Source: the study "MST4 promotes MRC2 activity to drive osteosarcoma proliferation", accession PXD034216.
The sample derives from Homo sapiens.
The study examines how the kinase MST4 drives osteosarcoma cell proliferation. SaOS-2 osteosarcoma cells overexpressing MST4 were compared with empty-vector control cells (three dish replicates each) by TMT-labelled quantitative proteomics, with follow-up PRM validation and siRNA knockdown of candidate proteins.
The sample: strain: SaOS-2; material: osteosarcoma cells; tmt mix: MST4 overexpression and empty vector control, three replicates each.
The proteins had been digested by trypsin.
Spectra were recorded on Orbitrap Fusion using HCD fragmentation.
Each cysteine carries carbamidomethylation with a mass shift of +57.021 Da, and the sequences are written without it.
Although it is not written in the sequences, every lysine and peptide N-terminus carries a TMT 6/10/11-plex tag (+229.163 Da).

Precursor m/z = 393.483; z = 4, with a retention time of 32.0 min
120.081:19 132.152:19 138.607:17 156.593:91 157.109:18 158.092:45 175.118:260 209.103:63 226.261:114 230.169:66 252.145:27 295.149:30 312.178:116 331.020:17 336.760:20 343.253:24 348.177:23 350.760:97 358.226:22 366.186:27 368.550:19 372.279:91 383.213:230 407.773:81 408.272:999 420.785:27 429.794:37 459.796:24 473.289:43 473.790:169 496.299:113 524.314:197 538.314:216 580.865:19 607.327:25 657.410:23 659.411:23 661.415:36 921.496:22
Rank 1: LKDMELAHR
Assignment confidence: 99%
PTMs: only the fixed ones; Monoisotopic mass: 1569.9067 Da; Organism: Homo sapiens; Order not shown by the fragments: none
Annotated peaks:
m/z 156.593: y2^2
m/z 157.109: y1-H2O
m/z 158.092: y1-NH3
m/z 175.118: y1
m/z 209.103: internal AH
m/z 230.169: whole tag
m/z 295.149: y2-NH3
m/z 312.178: y2
m/z 343.253: b1
m/z 350.760: b2^2
m/z 366.186: y3-NH3
m/z 383.213: y3
m/z 408.272: b3^2
m/z 473.289: internal KD
m/z 473.790: b4^2
m/z 496.299: y4
m/z 538.314: b5^2
m/z 607.327: y5-H2O